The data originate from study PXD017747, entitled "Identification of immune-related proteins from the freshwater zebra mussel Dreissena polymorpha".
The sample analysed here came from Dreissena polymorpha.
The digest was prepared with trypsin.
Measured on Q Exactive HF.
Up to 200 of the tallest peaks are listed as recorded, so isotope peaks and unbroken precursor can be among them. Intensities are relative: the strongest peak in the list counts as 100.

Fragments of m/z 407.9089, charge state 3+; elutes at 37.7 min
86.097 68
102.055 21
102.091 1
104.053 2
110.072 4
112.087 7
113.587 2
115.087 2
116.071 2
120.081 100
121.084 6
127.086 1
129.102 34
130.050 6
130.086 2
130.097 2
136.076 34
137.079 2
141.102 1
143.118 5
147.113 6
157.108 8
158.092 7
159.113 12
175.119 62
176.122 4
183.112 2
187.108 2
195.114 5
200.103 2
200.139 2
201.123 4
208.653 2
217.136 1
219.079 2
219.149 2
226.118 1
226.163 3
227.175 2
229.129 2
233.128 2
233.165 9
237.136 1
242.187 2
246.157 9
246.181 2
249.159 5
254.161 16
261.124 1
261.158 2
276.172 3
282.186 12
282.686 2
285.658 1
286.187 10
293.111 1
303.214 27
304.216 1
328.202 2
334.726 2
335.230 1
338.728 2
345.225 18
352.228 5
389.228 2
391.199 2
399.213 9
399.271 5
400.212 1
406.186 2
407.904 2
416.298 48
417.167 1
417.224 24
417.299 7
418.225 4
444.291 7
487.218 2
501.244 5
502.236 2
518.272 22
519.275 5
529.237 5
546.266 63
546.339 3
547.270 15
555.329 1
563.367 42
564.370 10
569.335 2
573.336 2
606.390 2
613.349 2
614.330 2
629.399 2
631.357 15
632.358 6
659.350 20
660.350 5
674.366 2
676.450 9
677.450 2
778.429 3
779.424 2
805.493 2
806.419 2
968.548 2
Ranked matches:
* RPYELFLKR (confident, 99%)
Modifications: none | Molecular formula: C58H92N16O13 | From protein: Uncharacterized protein (DPMN_013757, A0A9D4S3Y4) | Taxon: Dreissena polymorpha | Measured neutral mass: 1220.705 Da | Residues the ladder does not order: R1-P2
Peaks accounted for:
120.081	imm F
86.097	imm L/I
546.266	b4
175.119	y1
416.298	y3
563.367	y4
136.076	imm Y
303.214	y2
417.224	b3
518.272	a4
102.055	imm E
659.350	b5
254.161	b2
547.270	b4 13C
631.357	a5
282.186	y4++
564.370	y4 13C
286.187	y2-NH3
233.165	LF-CO internal
399.213	b3-H2O
676.450	y5
157.108	y1-H2O
112.087	imm R-NH3
417.299	y3 13C
158.092	y1-NH3
121.084	imm F 13C
632.358	a5 13C
519.275	a4 13C
529.237	b4-NH3
660.350	b5 13C
399.271	y3-NH3
418.225	b3 13C
176.122	y1 13C
546.339	y4-NH3
778.429	a6
233.128	PY-CO internal
677.450	y5 13C
389.228	a3
806.419	b6
242.187	LK internal
805.493	y6
208.653	y3++
968.548	y7
200.139	y3-NH3++
137.079	imm Y 13C
282.686	y4++ 13C
261.158	LF internal
338.728	y5++
293.111	YE internal
261.124	PY internal
304.216	y2 13C
237.136	b2-NH3
Probable second peptide in the scan: FKDMEEVVAR (3+), giving y2 246.157, b2 276.172, y3 345.225, b3 391.199, y4 444.291, y5 573.336